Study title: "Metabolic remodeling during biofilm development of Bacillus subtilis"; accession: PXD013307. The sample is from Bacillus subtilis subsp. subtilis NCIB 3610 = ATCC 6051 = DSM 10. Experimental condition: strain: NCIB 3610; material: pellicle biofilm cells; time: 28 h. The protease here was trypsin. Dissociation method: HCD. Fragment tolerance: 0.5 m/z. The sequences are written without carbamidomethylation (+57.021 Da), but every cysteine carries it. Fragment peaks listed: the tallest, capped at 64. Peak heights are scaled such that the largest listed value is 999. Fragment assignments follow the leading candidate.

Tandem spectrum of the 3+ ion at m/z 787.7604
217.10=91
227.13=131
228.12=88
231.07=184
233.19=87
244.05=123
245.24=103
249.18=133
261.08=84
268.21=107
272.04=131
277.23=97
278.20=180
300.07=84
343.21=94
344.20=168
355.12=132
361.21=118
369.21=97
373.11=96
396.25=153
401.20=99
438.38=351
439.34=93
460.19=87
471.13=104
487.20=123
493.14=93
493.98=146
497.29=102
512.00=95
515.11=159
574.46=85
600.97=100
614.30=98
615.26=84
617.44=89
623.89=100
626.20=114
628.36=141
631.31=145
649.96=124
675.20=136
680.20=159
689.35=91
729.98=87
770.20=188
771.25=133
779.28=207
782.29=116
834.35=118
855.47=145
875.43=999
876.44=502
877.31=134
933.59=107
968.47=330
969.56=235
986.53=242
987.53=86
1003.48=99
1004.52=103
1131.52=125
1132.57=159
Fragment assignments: 361.21 y3 +LTK, 460.19 y4 +V, 574.46 y5 +N, 631.31 y6 +G, 875.43 y8 +PF, 438.38 y8++, 1003.48 y9 +Q, 396.25 b4, 497.29 b5 +T, 249.18 b5++, 855.47 b8 +WGD, 968.47 b9 +L, 1131.52 b10 +Y, 343.21 y3-H2O, 344.20 y3-NH3, 986.53 y9-NH3, 614.30 y6-NH3 or b11-H2O++, 876.44 y8 13C, 969.56 b9 13C, 987.53 y9-NH3 13C
Peptide call: KGPITWGDLYNIQPFGNVLTK
Posterior probability: 99%
Alternative assignments: n/a
Mods: none | Monoisotopic mass: 2360.2529 Da | Precursor mass error: +2.8 ppm | Protein match: Endonuclease YhcR (yhcR, P54602) | Position in protein: 951-971 | Organism: Bacillus subtilis | Order not shown by the fragments: K1-I4, W6-D8, N11-I12, P14-F15, L19-K21